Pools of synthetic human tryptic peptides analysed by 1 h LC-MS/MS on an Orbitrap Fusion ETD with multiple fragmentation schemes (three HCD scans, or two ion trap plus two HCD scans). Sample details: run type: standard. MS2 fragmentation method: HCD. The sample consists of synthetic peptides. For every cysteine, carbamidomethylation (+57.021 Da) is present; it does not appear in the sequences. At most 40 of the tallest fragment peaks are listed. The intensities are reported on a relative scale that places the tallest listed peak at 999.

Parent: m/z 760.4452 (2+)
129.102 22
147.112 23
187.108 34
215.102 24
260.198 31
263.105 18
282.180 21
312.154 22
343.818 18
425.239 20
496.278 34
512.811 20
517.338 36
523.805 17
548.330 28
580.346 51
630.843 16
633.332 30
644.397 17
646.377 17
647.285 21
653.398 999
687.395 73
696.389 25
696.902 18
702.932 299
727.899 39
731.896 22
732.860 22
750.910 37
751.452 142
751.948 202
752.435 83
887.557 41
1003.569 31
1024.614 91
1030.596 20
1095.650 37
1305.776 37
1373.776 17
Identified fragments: 129.10 is y(1)-H2O; 147.11 is y(1); 187.11 is a(2); 215.10 is b(2); 260.20 is y(2); 282.18 is internal PLA; 312.15 is b(3); 425.24 is b(4); 496.28 is b(5); 512.81 is y(9)^2+; 517.34 is y(5); 548.33 is y(10)^2+; 630.84 is b(12)^2+; 633.33 is b(6); 644.40 is y(12)-H2O^2+; 646.38 is y(6); 653.40 is y(12)^2+; 687.40 is b(13)^2+; 702.93 is y(13)^2+; 751.45 is prec-H2O^2+; 751.95 is prec-H2O^2+ iso1; 887.56 is y(8); 1003.57 is b(9); 1024.61 is y(9); 1095.65 is y(10); 1305.78 is y(12); 1373.78 is b(13)
Ranked matches:
1) DVPLAHKLEGSLLK (99%)
Calculated monoisotopic mass: 1518.8770 Da
Bond coverage: 10 of 13
Residues the ladder does not order: K7-L8, G10-L12